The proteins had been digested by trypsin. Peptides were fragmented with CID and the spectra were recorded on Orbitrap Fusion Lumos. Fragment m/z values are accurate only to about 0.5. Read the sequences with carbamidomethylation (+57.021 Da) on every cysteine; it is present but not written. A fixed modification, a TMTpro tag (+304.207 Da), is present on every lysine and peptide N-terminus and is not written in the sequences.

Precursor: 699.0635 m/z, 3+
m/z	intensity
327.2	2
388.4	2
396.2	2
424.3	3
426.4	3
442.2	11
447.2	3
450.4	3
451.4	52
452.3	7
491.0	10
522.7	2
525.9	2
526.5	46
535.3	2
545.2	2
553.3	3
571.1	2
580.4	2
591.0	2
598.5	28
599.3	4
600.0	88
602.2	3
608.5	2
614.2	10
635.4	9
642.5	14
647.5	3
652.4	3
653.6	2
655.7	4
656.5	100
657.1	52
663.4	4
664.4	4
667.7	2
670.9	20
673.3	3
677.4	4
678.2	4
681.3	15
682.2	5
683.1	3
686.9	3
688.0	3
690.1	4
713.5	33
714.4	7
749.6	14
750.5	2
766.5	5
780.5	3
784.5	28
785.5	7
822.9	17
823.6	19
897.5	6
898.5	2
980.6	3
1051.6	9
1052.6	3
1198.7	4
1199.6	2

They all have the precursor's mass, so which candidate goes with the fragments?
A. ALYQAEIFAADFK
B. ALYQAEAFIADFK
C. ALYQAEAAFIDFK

B; ALYQAEAFIADFK. b and y ion matches: 7 for A, 11 for B and 8 for C.

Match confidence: near certain, 99%
Matched peaks: y1 (451.4); y1 isotope (452.3); b6++ (491.0); b7++ (526.5); y2-H2O (580.4); y2 (598.5); y2 isotope (599.3); b8++ (600.0); y8-H2O++ or y8-NH3++ (614.2); b3-NH3 (635.4); b3 (652.4); b9++ (656.5); y3 (713.5); y3 isotope (714.4); b11++ (749.6); y4-H2O (766.5); b4 (780.5); y4 (784.5); y4 isotope (785.5); b12++ (822.9); y5 (897.5); y5 isotope (898.5); b6 (980.6); b7 (1051.6); b7 isotope (1052.6); b8 (1198.7); b8 isotope (1199.6)